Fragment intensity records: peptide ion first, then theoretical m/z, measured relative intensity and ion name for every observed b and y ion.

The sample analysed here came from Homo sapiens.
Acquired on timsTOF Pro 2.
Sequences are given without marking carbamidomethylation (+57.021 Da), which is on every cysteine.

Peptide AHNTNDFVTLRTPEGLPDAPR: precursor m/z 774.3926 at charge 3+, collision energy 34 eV
1057.037	100 (y19++)
343.209	81 (y3+)
949.492	75 (y17++)
1000.448	66 (b9+)
725.394	64 (y7+)
1000.016	58 (y18++)
899.401	57 (b8+)
989.984	54 (b18++)
834.957	51 (y15++)
800.332	49 (b7+)
424.194	46 (b4+)
685.844	46 (b12++)
892.471	45 (y16++)
951.489	44 (y9+)
711.889	41 (y13++)
653.264	35 (b6+)
555.289	26 (y5+)
323.146	15 (b3+)

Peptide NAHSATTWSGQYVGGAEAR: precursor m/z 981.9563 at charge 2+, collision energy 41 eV
560.279	100 (y6+)
582.263	93 (b6+)
323.146	53 (b3+)
503.257	52 (y5+)
683.311	47 (b7+)
659.347	44 (y7+)
950.469	42 (y9+)
1141.502	42 (b11+)
1013.444	41 (b10+)
822.410	37 (y8+)
1304.565	36 (b12+)
1403.634	36 (b13+)
1007.490	31 (y10+)
1553.734	30 (y15+)
1640.766	30 (y16+)
410.178	28 (b4+)
246.156	27 (y2+)
956.422	26 (b9+)
869.390	19 (b8+)
1381.650	15 (y13+)
1482.697	14 (y14+)
1094.522	7 (y11+)

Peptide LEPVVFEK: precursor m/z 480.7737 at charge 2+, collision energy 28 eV
718.413	100 (y6+)
423.224	44 (y3+)
522.292	40 (y4+)
276.155	26 (y2+)
243.134	25 (b2+)
621.361	24 (y5+)
847.456	9 (y7+)

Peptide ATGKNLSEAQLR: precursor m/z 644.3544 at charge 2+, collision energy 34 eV
703.373	100 (y6+)
816.457	88 (y7+)
930.500	77 (y8+)
487.299	63 (y4+)
585.336	53 (b6+)
472.251	44 (b5+)
358.208	33 (b4+)
801.410	25 (b8+)
288.203	25 (y2+)
1058.595	21 (y9+)
1113.590	20 (b11+)
1115.617	19 (y10+)
616.341	17 (y5+)
416.262	16 (y3+)
672.367	9 (b7+)

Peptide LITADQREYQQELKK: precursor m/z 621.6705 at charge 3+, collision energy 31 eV
818.918	100 (y13++)
732.876	9 (y11++)
768.394	9 (y12++)
675.362	6 (y10++)
517.334	5 (y4+)
388.292	4 (y3+)
927.489	4 (b8+)
645.393	4 (y5+)
875.460	4 (y14++)
514.287	3 (b5+)
275.208	3 (y2+)
773.452	2 (y6+)
328.223	2 (b3+)
738.360	2 (b12++)
1346.670	2 (b11+)
1065.557	2 (y8+)
1475.713	1 (b12+)
936.515	1 (y7+)
1349.717	1 (y10+)

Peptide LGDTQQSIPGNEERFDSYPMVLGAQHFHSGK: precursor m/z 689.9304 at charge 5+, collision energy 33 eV
541.281	100 (y10++)
704.861	94 (y13++)
968.470	81 (y9+)
428.225	64 (y4+)
730.337	62 (b7+)
515.246	51 (b5+)
575.294	46 (y5+)
1081.554	46 (y10+)
590.815	34 (y11++)
484.738	30 (y9++)
712.353	27 (y6+)
456.228	26 (y8++)
291.166	24 (y3+)
286.140	24 (b3+)
656.335	23 (y12++)
387.187	21 (b4+)
911.448	21 (y8+)
960.957	20 (y17++)
643.305	18 (b6+)
829.909	16 (y15++)
1253.582	16 (y22++)
840.411	15 (y7+)
894.413	14 (b16++)
1039.007	13 (y18++)
937.929	13 (b17++)
1302.108	13 (y23++)
843.421	12 (b8+)
786.393	12 (y14++)
420.709	11 (y7++)
1168.050	11 (y20++)
1303.613	8 (b24++)
1019.461	8 (b18++)
940.473	7 (b9+)
997.495	5 (b10+)
1408.715	3 (y13+)
1180.622	1 (y11+)
1311.663	1 (y12+)

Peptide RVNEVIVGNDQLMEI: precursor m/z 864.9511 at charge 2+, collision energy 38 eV
810.483	100 (b7+)
711.415	79 (b6+)
598.331	45 (b5+)
1224.633	29 (b11+)
1337.717	26 (b12+)
392.185	25 (y3+)
919.419	22 (y8+)
981.548	22 (b9+)
499.262	17 (b4+)
1018.487	17 (y9+)
867.505	15 (b8+)
1131.571	14 (y10+)
256.177	13 (b2+)
1096.575	12 (b10+)
748.355	12 (y6+)
261.145	11 (y2+)
633.328	10 (y5+)
370.220	10 (b3+)
1468.758	9 (b13+)
505.269	9 (y4+)
1230.640	7 (y11+)
1597.800	2 (b14+)

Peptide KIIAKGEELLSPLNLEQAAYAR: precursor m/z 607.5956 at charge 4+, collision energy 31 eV
679.352	100 (y6+)
551.294	85 (y5+)
480.257	59 (y4+)
696.927	51 (b13++)
808.395	50 (y7+)
435.258	48 (b8++)
355.270	46 (b3+)
640.385	43 (b12++)
409.219	42 (y3+)
875.011	39 (b16++)
548.342	39 (b10++)
554.402	38 (b5+)
1148.606	28 (y10+)
869.509	27 (b8+)
740.466	25 (b7+)
753.948	22 (b14++)
1182.709	22 (b11+)
426.307	22 (b4+)
921.479	22 (y8+)
982.593	20 (b9+)
591.858	19 (b11++)
1095.677	16 (b10+)
1035.522	16 (y9+)
611.424	14 (b6+)

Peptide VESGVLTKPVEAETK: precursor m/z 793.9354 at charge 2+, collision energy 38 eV
1002.547	100 (y9+)
773.404	84 (y7+)
377.203	68 (y3+)
585.324	63 (b6+)
1358.753	62 (y13+)
1115.631	59 (y10+)
373.172	58 (b4+)
316.150	54 (b3+)
901.499	43 (y8+)
814.467	39 (b8+)
1440.758	38 (b14+)
248.160	38 (y2+)
1210.668	38 (b12+)
1339.710	36 (b13+)
472.240	36 (b5+)
1271.721	35 (y12+)
448.240	34 (y4+)
911.520	33 (b9+)
577.283	32 (y5+)
1214.699	30 (y11+)
676.351	21 (y6+)
1139.631	7 (b11+)
686.372	6 (b7+)

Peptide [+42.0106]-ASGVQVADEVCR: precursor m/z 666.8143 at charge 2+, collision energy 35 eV
976.452	100 (y8+)
848.393	92 (y7+)
258.108	84 (b3+)
749.325	66 (y6+)
357.177	56 (b4+)
485.235	47 (b5+)
678.288	36 (y5+)
563.261	35 (y4+)
584.304	31 (b6+)
434.218	29 (y3+)
335.150	26 (y2+)